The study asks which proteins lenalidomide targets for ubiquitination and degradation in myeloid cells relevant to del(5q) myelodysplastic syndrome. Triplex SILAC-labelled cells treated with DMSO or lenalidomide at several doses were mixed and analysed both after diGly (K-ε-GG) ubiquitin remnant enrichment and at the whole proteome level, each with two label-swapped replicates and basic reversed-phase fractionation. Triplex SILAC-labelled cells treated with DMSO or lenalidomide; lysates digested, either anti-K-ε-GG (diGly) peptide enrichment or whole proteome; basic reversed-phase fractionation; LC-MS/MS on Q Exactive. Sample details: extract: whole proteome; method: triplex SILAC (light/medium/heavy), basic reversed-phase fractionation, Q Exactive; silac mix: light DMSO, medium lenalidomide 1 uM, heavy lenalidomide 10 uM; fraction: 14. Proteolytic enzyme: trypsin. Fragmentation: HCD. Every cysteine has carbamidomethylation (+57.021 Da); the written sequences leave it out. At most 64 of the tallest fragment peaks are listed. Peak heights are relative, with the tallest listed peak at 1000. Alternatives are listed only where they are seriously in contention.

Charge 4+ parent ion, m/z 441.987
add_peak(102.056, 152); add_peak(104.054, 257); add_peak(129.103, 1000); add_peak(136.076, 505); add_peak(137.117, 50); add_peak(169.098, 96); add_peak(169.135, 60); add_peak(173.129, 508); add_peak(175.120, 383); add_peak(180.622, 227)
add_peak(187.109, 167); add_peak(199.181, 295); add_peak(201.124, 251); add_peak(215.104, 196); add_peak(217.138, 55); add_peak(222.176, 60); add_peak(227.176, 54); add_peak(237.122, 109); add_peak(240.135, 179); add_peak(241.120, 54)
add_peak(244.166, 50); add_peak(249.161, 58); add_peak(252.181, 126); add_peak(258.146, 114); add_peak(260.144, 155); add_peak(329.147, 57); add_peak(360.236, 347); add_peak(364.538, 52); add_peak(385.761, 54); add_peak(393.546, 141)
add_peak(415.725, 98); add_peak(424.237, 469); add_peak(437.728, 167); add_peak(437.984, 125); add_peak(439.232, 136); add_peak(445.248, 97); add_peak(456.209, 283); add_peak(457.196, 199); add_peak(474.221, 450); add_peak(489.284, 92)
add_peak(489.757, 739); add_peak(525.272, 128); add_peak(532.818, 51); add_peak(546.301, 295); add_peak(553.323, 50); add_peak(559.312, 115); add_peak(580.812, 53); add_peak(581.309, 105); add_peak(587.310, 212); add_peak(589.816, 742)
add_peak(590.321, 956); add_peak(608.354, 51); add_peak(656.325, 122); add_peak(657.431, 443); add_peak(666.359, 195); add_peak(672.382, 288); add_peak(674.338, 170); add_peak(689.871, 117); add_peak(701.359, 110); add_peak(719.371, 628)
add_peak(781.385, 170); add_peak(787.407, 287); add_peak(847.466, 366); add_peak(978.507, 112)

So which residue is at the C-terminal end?
Arginine [R].

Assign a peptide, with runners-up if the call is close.
KEESISLMKETEGKR (very strong, 99%)

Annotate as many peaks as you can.
- 590.321: y10^2+ M+1
- 589.816: y10^2+
- 489.757: y8^2+
- 719.371: y6
- 173.129: int(SI-CO)
- 424.237: y7^2+
- 474.221: b4
- 175.120: y1
- 847.466: y7
- 360.236: y3
- 546.301: y9^2+
- 456.209: b4-H2O
- 104.054: imm(M)
- 201.124: int(SI)
- 180.622: y3^2+
- 587.310: b5
- 457.196: b4-NH3
- 240.135: b2-H2O
- 674.338: b6
- 437.728: prec-NH3^4+
- 260.144: int(MK)
- 102.056: imm(E)
- 393.546: y10^3+
- 656.325: b6-H2O
- 689.871: y12^2+
- 559.312: a5
- 258.146: b2
- 978.507: y8
- 701.359: y6-H2O
- 415.725: y7-NH3^2+
- 445.248: int(ISLM)
- 489.284: y4
- 241.120: b2-NH3
- 580.812: y10-H2O^2+
- 364.538: y9^3+